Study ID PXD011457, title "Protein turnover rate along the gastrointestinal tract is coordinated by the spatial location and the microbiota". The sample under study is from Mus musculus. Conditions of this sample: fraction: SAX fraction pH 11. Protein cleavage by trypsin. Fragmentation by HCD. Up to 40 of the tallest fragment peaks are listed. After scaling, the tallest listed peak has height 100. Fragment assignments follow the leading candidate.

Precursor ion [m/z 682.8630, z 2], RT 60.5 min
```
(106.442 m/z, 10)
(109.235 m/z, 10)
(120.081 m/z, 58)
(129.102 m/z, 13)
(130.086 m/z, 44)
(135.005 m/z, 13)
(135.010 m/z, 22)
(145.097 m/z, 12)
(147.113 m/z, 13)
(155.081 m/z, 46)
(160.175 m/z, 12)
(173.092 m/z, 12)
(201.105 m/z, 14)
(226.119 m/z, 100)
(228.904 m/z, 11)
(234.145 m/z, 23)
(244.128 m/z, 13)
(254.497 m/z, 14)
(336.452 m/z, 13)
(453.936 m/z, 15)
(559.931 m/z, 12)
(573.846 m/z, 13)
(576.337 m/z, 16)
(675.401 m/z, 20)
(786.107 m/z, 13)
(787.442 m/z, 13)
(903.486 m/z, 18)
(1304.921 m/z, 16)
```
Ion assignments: 147.113 is y1 | 234.145 is y2 | 576.337 is y6 | 675.401 is y7 | 903.486 is y9 | 173.092 is b2 | 244.128 is b3 | 129.102 is y1-H2O | 130.086 is y1-NH3 | 155.081 is b2-H2O | 226.119 is b3-H2O | 145.097 is a2 | 120.081 is imm F
Matches: {"ATAAFNNVGTAISK": "near certain, 99%"}
PTMs: none
Molecular formula: C59H97N17O20
Calculated monoisotopic mass: 1363.7096 Da
Intensity explained: 66%
Order not fixed by the main ion series: A1-T2, A4-F5, G9-I12